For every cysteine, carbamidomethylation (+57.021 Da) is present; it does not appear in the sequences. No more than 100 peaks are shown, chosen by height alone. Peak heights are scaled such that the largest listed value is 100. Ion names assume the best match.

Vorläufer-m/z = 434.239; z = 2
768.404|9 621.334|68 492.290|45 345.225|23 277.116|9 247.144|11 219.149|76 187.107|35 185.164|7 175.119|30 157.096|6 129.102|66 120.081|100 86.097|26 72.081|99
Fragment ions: 175.12 is y1+ +R | 345.23 is y3+ +AV | 492.29 is y4+ +F | 621.33 is y5+ +E | 768.40 is y6+ +F | 247.14 is b2+ +VF | 219.15 is a2+ | 277.12 is int FE | 72.08 is imm(V) | 120.08 is imm(F)
Plausible peptides:
#1 VFEFAVR, near certain, 99%
Monoisotopic mass: 866.4650 Da
Bond coverage: 5 of 6
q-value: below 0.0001
Observed mass: 866.463 Da

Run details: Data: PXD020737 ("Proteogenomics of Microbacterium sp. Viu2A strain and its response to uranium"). Organism: Microbacterium sp. Recorded for this sample: strain: Viu2A. The enzyme used for digestion was trypsin. Instrument = Q Exactive HF.